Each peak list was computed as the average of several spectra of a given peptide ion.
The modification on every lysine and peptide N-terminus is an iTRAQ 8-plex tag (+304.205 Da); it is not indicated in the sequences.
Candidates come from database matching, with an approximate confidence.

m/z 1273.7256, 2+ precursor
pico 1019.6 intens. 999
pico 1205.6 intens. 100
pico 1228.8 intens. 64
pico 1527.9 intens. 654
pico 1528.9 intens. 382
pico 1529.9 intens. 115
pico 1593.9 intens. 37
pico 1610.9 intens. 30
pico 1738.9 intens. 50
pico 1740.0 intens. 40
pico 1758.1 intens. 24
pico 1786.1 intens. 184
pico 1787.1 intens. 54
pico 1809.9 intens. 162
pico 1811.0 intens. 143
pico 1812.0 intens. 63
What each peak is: y9 (1019.6), y11 +AD (1205.6), y15 (1738.9), y16 +A (1809.9), b5 (1228.8), b8 +LAD (1527.9), b8 isotope (1528.9), y15 isotope (1740.0), y16 isotope (1811.0)
Possible identities:
#1 KAEQYLADSGIPYTIIR (fairly confident, 90%)
Chemical formula: C102[13C]14H188N28[15N]2O33
Taxon: Arabidopsis thaliana

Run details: Source organism: Arabidopsis thaliana. Fragmented using CID. Expect fragment mass errors of up to 0.5 m/z.